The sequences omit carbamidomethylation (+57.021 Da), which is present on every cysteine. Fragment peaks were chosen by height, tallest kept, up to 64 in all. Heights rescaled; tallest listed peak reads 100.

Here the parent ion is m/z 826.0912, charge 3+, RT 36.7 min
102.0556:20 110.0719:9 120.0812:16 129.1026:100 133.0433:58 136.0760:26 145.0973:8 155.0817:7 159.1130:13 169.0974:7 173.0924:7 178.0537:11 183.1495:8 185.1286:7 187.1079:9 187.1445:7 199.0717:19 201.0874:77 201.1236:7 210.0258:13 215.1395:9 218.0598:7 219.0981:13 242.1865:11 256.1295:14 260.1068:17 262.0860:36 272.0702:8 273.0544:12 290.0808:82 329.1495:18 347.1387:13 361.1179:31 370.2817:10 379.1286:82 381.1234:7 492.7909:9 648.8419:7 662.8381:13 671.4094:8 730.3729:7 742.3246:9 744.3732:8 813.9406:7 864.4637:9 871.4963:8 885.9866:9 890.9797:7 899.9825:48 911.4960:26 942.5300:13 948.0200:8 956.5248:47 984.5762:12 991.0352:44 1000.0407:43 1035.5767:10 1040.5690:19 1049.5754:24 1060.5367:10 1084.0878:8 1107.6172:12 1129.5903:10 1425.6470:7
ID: KLKATEAELIEERDTALSVCEA (99%)
Modified residues: only the fixed ones; Molecular formula: C104H178N28O39S; Monoisotopic mass: 2475.2527 Da; Precursor error: -0.4 ppm; Explained intensity: 67%; Bonds covered: 12 of 21; Observed mass: 2475.252 Da; Order not fixed by the main ion series: K1-L2, A4-E6, A7-E8, I10-D14, E21-A22
Peaks accounted for:
* 290.08 = internal CE
* 379.13 = y3
* 201.09 = y2-H2O
* 133.04 = Imm-C(cam)
* 899.98 = b16++
* 956.52 = b17++
* 991.04 = b18-H2O++
* 1000.04 = b18++
* 262.09 = internal CE-CO
* 361.12 = y3-H2O
* 1049.58 = b19++
* 102.06 = Imm-E
* 1040.57 = b19-H2O++
* 260.11 = internal VC
* 219.10 = y2
* 347.14 = internal SVC
* 159.11 = internal SV-CO
* 984.58 = b9
* 242.19 = b2
* 370.28 = b3
* 1129.59 = b20++
* 187.11 = internal SV
* 492.79 = b9++
* 864.46 = b15++
* 871.50 = b8
* 671.41 = b6
* 145.10 = internal AT-CO
* 948.02 = b17-NH3++
* 272.07 = internal CE-H2O
* 173.09 = internal AT
* 185.13 = internal AL
* 813.94 = b14++
* 201.12 = internal LS
* 890.98 = b16-H2O++
* 169.10 = internal SV-H2O
* 155.08 = internal AT-H2O

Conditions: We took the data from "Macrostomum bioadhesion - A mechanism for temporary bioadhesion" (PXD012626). Organism: Macrostomum lignano. Proteolysis: Lys-N. Mass spectrometer Q Exactive, fragmentation HCD.